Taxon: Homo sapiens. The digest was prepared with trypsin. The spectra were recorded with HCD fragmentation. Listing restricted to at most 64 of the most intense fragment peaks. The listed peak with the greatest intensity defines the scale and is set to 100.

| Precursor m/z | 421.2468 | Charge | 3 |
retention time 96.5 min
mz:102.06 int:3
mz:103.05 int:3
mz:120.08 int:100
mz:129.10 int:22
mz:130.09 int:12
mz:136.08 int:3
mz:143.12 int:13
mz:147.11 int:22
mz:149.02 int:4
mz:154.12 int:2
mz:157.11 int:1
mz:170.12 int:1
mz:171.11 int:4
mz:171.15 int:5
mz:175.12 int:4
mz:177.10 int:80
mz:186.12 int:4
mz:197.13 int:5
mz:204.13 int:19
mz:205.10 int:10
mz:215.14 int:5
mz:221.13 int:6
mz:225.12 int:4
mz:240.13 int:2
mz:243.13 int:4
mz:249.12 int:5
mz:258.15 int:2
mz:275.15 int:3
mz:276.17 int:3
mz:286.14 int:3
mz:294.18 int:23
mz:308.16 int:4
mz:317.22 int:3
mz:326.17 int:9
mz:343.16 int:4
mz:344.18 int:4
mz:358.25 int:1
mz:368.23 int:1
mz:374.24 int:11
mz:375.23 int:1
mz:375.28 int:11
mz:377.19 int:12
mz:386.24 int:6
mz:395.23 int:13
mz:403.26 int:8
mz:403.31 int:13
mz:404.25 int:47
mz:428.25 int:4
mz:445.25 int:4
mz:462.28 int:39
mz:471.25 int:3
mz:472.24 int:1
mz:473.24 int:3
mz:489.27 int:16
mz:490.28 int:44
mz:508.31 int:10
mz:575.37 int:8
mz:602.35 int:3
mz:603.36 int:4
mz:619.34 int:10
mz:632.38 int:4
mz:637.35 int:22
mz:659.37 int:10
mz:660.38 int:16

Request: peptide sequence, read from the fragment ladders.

Precursor: m/z 421.2468; charge: 3+; neutral mass: 1260.719 Da.

y series (read from the C-terminus; start 19.018, water plus a proton):
y1 147.11: +128.09 = K
y2 204.13: +57.02 = G
y3 317.22: +113.09 = L/I
y4 374.24: +57.02 = G
y5 489.27: +115.03 = perhaps D
y6 602.35: +113.08 = L/I
y7 659.37: +57.02 = G
Subtract the last y ion from the whole peptide (MH+): 602.36 = unidentified residues

b ions: N-terminus first, starting mass one proton (1.007):
b ion 377.19: +376.18 = unidentified residues
b ion 490.28: +113.09 = L/I
b ion 603.36: +113.08 = L/I
b ion 660.38: +57.02 = G

Reading, N- to C-terminus: {376.18}LLGL{115.03}GLGK (unresolved stretches are given as masses). Read L as L or I.

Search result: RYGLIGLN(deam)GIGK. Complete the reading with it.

376.18 = RYG (calculated 376.186)
115.03 = N(deam) (calculated 115.027)
The whole peptide comes to 1260.719 Da, against 1260.719 measured.

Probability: 99%
Labelled peaks: y(1)-H2O (129.10) | y(1)-NH3 (130.09) | Imm-Y (136.08) | y(1) (147.11) | y(2)-H2O (186.12) | y(2) (204.13) | internal GLN(deam) (286.14) | y(3) (317.22) | internal GLN(deam)G (343.16) | y(4) (374.24) | b(3) (377.19) | a(4) (462.28) | y(5)-NH3 (472.24) | y(5) (489.27) | b(4) (490.28) | a(5) (575.37) | y(6) (602.35) | b(5) (603.36) | a(6) (632.38) | y(7) (659.37) | b(6) (660.38)